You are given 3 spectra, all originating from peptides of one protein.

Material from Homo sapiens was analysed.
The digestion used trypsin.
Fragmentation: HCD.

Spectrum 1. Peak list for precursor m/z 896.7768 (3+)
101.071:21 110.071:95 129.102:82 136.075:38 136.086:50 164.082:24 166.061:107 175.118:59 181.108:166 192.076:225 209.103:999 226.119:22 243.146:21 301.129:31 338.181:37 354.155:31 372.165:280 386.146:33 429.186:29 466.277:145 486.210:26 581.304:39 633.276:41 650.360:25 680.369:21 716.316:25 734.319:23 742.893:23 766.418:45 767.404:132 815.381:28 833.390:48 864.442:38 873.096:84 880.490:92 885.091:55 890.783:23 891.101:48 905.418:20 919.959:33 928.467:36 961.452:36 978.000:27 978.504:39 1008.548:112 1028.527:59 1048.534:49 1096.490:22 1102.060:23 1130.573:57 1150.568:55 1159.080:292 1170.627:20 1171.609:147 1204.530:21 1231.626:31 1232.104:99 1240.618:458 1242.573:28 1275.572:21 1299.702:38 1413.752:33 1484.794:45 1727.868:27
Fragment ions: y1 at 175.118, y2 at 338.181, y3 at 466.277, y4 at 581.304, y5 at 680.369, y6 at 767.404, y7 at 880.490, y8 at 1008.548, y9 at 1171.609, y10 at 1299.702, y10^2+ at 650.360, y11 at 1413.752, y12 at 1484.794, y12^2+ at 742.893, y14 at 1727.868, y14^2+ at 864.442, y15^2+ at 928.467, y16^2+ at 978.000, y17^2+ at 1028.527, y18^2+ at 1102.060, y19^2+ at 1130.573, y20^2+ at 1159.080, y21^2+ at 1240.618, y22^3+ at 873.096, b2 at 209.103, b3 at 372.165, b4 at 429.186, b5 at 486.210, b6 at 633.276, b7 at 734.319, b8 at 833.390, b9 at 961.452, b11 at 1204.530, b12 at 1275.572, y15-NH3^2+ at 919.959, y20-NH3^2+ at 1150.568, y21-NH3^2+ at 1232.104, b3-H2O at 354.155, b7-H2O at 716.316, b8-H2O at 815.381, a2 at 181.108, p-NH3^3+ at 891.101, NK internal at 243.146, HY internal at 301.129, imm Q at 101.071, imm H at 110.071, imm Y at 136.075, y16^2+ 13C at 978.504
Hits:
1. AHYGGFTVQNEANKYQISVN[Deamidated]KYR, confident, 99%

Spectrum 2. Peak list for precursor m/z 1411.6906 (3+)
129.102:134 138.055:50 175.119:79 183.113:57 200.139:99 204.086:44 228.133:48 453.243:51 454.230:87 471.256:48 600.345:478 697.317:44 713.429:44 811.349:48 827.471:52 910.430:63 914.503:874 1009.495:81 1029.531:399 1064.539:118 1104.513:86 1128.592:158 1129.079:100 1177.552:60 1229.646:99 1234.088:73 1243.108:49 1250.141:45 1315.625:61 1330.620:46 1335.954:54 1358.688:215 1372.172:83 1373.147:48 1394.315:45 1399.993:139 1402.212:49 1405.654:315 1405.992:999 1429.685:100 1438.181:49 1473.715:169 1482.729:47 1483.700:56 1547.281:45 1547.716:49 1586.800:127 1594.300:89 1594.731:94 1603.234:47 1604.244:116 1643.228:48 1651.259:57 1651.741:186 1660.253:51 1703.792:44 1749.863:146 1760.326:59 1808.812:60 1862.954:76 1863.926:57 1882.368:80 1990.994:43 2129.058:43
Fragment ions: y1 at 175.119, y5 at 600.345, y6 at 713.429, y7 at 827.471, y8 at 914.503, y9 at 1029.531, y10 at 1128.592, y11 at 1229.646, y12 at 1358.688, y13 at 1473.715, y14 at 1586.800, y15 at 1749.863, y16 at 1862.954, y17 at 1990.994, y18^2+ at 1064.539, y25^2+ at 1482.729, b2 at 228.133, b4 at 471.256, b24^2+ at 1438.181, b29^2+ at 1703.792, b4-H2O at 453.243, b4-NH3 at 454.230, b6-NH3 at 697.317, b7-NH3 at 811.349, b8-NH3 at 910.430, b9-NH3 at 1009.495, b20-NH3^2+ at 1177.552, b21-NH3^2+ at 1234.088, b22-NH3^2+ at 1315.625, b23-NH3^2+ at 1372.172, b24-NH3^2+ at 1429.685, a2 at 200.139
Hits:
1. QVKDNENVVNEYSSELEKHQLYIDETVN[Deamidated]SNIPTNLR, confident, 99%

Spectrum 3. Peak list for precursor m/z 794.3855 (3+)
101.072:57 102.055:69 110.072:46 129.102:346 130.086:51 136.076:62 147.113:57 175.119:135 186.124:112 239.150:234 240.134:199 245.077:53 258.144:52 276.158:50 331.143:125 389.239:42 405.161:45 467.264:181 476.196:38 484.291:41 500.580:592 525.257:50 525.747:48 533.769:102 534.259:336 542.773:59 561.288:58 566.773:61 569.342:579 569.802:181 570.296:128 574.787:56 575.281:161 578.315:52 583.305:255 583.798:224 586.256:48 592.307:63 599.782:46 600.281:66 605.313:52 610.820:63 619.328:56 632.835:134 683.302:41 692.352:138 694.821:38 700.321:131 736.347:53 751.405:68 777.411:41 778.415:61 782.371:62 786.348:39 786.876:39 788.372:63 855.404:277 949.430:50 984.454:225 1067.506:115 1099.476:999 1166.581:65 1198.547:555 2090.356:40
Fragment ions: y1 at 147.113, y2 at 276.158, y3 at 389.239, y5 at 605.313, y6 at 692.352, y7 at 855.404, y8 at 984.454, y9 at 1099.476, y10 at 1198.547, y10^2+ at 599.782, y16^2+ at 949.430, b4 at 484.291, b9^2+ at 542.773, b10^2+ at 592.307, y1-H2O at 129.102, y1-NH3 at 130.086, y2-H2O at 258.144, b2-H2O at 239.150, b2-NH3 at 240.134, b4-NH3 at 467.264, b9-NH3 at 1067.506, b9-H2O^2+ at 533.769, b9-NH3^2+ at 534.259, b10-NH3 at 1166.581, b10-H2O^2+ at 583.305, b10-NH3^2+ at 583.798, b11-H2O^2+ at 632.835, a1 at 101.072, N[Deamidated]E internal at 245.077, imm E at 102.055, imm Y at 136.076, y10^2+ 13C at 600.281
Hits:
1. QKQVKDNENVVN[Deamidated]EYSSELEK, confident, 99%

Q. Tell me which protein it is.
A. Fibrinogen beta chain (FGB, P02675).

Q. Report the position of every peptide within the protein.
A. QKQVKDNENVVNEYSSELEK (159-178), QVKDNENVVNEYSSELEKHQLYIDETVNSNIPTNLR (161-196), AHYGGFTVQNEANKYQISVNKYR (354-376).

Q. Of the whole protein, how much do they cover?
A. The coverage comes to 61 of 491 residues, or 12%.